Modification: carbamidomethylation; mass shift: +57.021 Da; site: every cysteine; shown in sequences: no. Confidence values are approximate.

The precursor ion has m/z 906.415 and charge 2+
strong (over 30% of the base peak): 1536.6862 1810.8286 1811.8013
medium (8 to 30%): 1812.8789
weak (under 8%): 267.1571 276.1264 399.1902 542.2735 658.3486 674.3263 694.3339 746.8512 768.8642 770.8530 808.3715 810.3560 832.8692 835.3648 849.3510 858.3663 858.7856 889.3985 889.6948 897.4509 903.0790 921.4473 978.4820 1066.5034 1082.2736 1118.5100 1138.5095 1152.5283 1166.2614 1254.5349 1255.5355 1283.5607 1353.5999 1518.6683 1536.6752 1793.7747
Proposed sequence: FQPSVDCGINGNGSGFR (prob. 90%)
Chemical formula: C76H114N24O26S
Share of listed intensity explained: 45%
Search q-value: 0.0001
Precursor neutral mass: 1810.815 Da
Residues the ladder does not order: P3-D6, G11-R17
Peak identities: 399.1902 int PSVD; 674.3263 b6; 694.3339 y7; 808.3715 y8; 832.8692 y16^2; 921.4473 y9; 978.4820 y10; 1118.5100 b10; 1138.5095 y11; 1518.6683 y15-H2O; 1536.6862 y15

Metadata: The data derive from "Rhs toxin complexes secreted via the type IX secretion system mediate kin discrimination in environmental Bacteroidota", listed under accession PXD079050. Sample origin: Chryseobacterium nematophagum. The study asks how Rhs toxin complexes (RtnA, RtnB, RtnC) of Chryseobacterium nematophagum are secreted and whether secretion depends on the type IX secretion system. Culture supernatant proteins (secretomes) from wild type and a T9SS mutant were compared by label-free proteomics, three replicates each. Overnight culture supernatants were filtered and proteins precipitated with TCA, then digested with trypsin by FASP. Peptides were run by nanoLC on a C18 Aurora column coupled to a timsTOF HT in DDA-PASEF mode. The sample: material: culture supernatant (secreted proteins); time: overnight culture; extract: TCA precipitation. Protease for the digest: trypsin. For these measurements the instrument was timsTOF HT.